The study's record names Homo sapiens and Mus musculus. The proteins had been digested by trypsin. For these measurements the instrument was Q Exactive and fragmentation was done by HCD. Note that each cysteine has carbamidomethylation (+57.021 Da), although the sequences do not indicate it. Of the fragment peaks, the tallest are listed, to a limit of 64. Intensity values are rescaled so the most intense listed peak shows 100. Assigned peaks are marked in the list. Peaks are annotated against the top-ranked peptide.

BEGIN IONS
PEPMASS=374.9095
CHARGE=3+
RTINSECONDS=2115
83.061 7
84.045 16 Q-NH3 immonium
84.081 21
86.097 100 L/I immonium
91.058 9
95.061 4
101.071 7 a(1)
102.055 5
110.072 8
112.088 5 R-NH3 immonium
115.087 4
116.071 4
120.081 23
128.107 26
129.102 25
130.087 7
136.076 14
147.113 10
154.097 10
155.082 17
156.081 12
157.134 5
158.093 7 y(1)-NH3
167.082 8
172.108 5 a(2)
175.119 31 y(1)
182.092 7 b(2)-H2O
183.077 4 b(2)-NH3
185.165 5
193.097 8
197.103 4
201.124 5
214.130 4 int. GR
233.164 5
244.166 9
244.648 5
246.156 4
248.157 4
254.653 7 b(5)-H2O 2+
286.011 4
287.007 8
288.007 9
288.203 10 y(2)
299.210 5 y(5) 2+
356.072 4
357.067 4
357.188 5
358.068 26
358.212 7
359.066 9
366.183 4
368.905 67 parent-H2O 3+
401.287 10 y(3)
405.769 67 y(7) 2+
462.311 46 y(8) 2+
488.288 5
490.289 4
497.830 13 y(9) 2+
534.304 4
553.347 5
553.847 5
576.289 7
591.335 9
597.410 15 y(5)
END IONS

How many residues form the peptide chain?
It contains 10 residues.

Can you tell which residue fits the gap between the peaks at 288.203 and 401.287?
The gap amounts to 113.084; the matching residue is leucine or isoleucine (L/I) at residue mass 113.084.

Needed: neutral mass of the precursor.
1121.707 Da [(m/z − 1.00728) × 3].

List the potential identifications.
QALGRPVLLR
ID confidence: 0.99